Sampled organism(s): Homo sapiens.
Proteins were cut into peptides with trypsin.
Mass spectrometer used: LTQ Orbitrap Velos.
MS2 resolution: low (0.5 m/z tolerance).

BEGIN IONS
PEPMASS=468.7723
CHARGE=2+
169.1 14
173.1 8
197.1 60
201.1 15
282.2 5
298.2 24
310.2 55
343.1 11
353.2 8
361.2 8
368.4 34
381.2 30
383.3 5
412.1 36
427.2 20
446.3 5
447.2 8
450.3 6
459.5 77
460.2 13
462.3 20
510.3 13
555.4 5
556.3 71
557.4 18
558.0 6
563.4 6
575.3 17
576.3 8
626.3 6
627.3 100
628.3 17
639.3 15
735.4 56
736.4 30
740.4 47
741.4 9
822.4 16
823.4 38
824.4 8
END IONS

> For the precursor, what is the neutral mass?
935.530 Da, obtained as 2 × (m/z − 1.00728).

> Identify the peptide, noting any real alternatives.
ALPVEELR(+10.01)
How sure: strong, 95%
Runners-up: none in contention

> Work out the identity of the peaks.
282.2: b3, 298.2: y2, 353.2: a4, 381.2: b4, 427.2: y3, 459.5: parent-H2O^2+, 510.3: b5, 556.3: y4, 557.4: y4 iso1, 639.3: b6

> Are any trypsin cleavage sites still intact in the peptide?
None present.

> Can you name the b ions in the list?
b3, b4, b5 and b6.

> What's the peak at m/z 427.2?
The ion at m/z 427.2 is y3, corresponding to the last 3 residues (ELR), charge 1+.